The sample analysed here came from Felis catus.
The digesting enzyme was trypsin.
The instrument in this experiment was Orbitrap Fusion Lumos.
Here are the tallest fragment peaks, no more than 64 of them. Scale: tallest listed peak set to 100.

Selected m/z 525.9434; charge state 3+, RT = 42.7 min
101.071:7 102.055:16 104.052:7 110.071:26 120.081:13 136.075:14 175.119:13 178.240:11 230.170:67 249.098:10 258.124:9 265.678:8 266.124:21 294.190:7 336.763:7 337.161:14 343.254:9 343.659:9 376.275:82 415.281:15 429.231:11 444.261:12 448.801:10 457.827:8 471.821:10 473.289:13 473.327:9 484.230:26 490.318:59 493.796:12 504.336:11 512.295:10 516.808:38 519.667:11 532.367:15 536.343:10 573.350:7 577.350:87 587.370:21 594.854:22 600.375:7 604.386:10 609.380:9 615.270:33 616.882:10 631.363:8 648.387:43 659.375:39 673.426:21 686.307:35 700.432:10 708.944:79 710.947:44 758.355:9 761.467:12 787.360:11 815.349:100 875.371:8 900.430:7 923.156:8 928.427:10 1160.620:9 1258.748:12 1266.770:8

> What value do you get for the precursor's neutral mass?
Take the m/z, subtract 1.00728, multiply what remains by 3, and you get 1574.808 Da.

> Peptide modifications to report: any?
Yes. On the peptide: a TMT 6/10/11-plex tag on K12.

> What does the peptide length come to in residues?
12 amino acid residues.

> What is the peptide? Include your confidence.
HQAFMAELASNK[TMT6plex]
Confidence: confident

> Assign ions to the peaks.
immonium Q = 101.071, immonium E = 102.055, immonium M = 104.052, immonium H = 110.071, immonium F = 120.081, intact tag = 230.170, b2-NH3 = 249.098, b2 = 266.124, b3 = 337.161, b6²⁺ = 343.659, y1 = 376.275, y2-NH3 = 473.289, b4 = 484.230, y2 = 490.318, y3 = 577.350, b5 = 615.270, y4-NH3 = 631.363, y4 = 648.387, b6 = 686.307, y5 = 761.467, a7 = 787.360, b7 = 815.349, b8 = 928.427

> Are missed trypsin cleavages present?
Missed cleavages: none.

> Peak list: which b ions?
b2, b3, b4, b5, b6, b7 and b8.

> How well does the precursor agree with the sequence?
Expected m/z 525.9432; deviation +0.4 ppm.